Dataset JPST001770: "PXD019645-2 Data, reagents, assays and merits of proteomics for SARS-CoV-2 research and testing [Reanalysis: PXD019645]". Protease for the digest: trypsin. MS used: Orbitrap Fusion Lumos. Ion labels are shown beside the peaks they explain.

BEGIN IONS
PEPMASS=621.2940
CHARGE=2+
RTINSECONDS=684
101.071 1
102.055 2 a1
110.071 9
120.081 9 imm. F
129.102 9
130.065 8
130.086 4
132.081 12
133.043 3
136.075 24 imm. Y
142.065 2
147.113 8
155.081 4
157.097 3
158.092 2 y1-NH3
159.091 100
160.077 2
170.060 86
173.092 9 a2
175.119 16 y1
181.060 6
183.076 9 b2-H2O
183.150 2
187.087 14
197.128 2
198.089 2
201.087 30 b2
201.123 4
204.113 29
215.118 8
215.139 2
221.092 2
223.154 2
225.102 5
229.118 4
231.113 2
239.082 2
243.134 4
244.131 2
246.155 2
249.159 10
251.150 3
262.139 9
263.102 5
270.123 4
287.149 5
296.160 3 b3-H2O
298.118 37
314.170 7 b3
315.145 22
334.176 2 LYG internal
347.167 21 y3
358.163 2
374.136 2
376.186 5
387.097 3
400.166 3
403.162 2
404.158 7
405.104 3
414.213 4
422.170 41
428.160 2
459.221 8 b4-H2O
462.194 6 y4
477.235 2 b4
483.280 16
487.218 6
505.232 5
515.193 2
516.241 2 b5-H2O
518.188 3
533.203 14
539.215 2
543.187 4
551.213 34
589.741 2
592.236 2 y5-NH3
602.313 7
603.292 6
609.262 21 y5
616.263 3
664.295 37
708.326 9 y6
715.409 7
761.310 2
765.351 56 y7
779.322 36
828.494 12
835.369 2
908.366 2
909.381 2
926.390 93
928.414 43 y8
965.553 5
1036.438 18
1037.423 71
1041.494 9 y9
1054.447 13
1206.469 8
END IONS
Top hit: EALYGVFDGDR (prob. 99%)
PTMs: none | Precursor mass error: +0.8 ppm | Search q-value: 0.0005